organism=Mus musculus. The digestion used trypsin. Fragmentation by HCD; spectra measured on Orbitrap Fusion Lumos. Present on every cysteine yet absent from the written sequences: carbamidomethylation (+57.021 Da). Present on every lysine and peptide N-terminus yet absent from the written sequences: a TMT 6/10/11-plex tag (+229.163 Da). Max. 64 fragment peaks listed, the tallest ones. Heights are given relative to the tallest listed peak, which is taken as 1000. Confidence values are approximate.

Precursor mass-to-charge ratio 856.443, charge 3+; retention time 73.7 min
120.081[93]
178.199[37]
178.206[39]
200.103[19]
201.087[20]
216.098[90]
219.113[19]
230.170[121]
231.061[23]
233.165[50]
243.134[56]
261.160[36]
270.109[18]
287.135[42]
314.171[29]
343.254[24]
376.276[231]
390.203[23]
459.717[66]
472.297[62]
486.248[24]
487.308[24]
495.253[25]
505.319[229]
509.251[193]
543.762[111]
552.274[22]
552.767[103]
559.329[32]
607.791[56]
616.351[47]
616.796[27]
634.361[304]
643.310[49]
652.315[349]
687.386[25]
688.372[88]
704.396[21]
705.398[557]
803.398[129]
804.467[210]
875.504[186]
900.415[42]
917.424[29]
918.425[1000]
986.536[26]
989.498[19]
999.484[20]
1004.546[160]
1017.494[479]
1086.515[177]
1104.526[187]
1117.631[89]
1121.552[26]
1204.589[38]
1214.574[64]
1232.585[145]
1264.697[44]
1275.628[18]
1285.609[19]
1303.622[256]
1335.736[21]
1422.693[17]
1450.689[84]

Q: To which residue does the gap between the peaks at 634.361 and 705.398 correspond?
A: It works out to 71.037, which fits alanine (A) (residue mass 71.037).

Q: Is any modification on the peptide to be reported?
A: No modification to report.

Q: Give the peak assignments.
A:
- y1, 376.276
- y2, 505.319
- y3, 634.361
- y4, 705.398
- y5, 804.467
- y6, 875.504
- y7, 1004.546
- y8, 1117.631
- y9, 1264.697
- y10, 1335.736
- b1, 343.254
- b2, 472.297
- b3, 559.329
- b4, 688.372
- b5, 803.398
- b6, 918.425
- b7, 1017.494
- b8, 1104.526
- b9, 1232.585
- b10, 1303.622
- b11, 1450.689
- y2-H2O, 487.308
- y3-H2O, 616.351
- y4-H2O, 687.386
- y7-H2O, 986.536
- b6-H2O, 900.415
- b7-H2O, 999.484
- b8-H2O, 1086.515
- b9-H2O, 1214.574
- b10-H2O, 1285.609
- a7, 989.498
- a9, 1204.589
- a10, 1275.628
- a11, 1422.693
- internal-QA, 200.103
- internal-EA, 201.087
- internal-SQ, 216.098
- internal-AF, 219.113
- internal-DD, 231.061
- internal-FL-CO, 233.165
- internal-LE, 243.134
- internal-FL, 261.160
- internal-SQA, 287.135
- internal-LEA, 314.171
- internal-FLE, 390.203
- Imm-F, 120.081
- intact tag, 230.170

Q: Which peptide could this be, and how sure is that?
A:
- LESEDDVSQAFLEAVAEEK [99%]